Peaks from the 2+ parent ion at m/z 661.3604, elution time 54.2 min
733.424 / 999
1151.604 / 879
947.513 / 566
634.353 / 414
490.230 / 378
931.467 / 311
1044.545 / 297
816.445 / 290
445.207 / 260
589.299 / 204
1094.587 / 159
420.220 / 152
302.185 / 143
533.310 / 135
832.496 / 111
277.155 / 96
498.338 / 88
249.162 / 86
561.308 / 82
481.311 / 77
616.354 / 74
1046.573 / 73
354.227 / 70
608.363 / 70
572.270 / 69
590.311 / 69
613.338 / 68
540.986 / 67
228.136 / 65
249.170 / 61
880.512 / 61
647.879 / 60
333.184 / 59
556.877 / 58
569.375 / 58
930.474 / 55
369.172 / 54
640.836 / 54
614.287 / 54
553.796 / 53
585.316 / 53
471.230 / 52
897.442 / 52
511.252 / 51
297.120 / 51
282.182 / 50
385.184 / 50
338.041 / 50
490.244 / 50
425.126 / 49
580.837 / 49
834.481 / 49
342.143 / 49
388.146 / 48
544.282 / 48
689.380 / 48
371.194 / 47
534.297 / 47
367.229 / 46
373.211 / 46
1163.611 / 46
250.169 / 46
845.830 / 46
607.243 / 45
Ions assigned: b_2 (228.136); y_3 (333.184); y_4 (420.220); b_4 (490.230); y_5 (533.310); a_5 (561.308); b_5 (589.299); y_6 (634.353); y_7 (733.424); y_8 (832.496); y_9-NH3 (930.474); y_9 (947.513); y_10 (1094.587); y_11 (1151.604)
Leading candidate: [Carbamidomethyl]-IGFDVVTLSGTR
Assignment confidence: 0.90
PTMs: carbamidomethylation on the N-terminus | Molecular formula: C58H96N16O19 | Mass error: +1.9 ppm | Matched intensity: 52% | Bond coverage: 9 of 11 | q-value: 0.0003 | Protein: Cancer-related nucleoside-triphosphatase (NTPCR, Q9BSD7) | Location: 48-59 | Order not fixed by the main ion series: G10-R12

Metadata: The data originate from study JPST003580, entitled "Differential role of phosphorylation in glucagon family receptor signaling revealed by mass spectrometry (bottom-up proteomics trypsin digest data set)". Sample: Homo sapiens. Sample details: strain: FreeStyle 293-F; material: cells; treatment: glucagon (1-29); dose: 1 µM; time: 10 min. Digestion: trypsin.